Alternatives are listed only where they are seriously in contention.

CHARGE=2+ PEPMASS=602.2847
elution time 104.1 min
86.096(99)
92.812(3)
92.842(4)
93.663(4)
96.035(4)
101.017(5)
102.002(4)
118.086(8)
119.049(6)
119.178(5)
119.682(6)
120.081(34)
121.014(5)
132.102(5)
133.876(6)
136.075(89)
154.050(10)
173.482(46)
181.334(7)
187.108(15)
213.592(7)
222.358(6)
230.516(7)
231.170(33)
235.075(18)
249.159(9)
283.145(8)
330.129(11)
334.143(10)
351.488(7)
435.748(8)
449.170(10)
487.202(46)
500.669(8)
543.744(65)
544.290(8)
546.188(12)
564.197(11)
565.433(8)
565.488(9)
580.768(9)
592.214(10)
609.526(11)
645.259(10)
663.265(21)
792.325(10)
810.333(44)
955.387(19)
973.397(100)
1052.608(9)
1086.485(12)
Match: SM[Oxidation]VDDVFYIV
P(correct): 99%
Calculated mass: 1202.5529 Da | Share of listed intensity explained: 60% | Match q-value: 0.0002 | Order taken from the database: S1-M2
Matched peaks:
973.397 → b8
86.096 → imm(L/I)
136.075 → imm(Y)
810.333 → b7
120.081 → imm(F)
231.170 → y2
663.265 → b6
955.387 → b8-H2O
235.075 → b2
1086.485 → b9
546.188 → b5-H2O
330.129 → internal VDD
564.197 → b5
792.325 → b7-H2O
645.259 → b6-H2O
449.170 → b4
334.143 → b3
118.086 → y1

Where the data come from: The sample was obtained from Homo sapiens. Recorded for this sample: run type: fraction series; strain: SK-N-MC expressing HLA-A*02:01; material: cells; health: Ewing sarcoma; treatment: interferon gamma; dose: 100 IU/mL; time: 24 h; extract: HLA class I peptides (bb7.2 immunoprecipitation); fraction: 2. The peptides were analyzed without enzymatic digestion. Mass spectrometer: Orbitrap Fusion. Fragmentation method: HCD.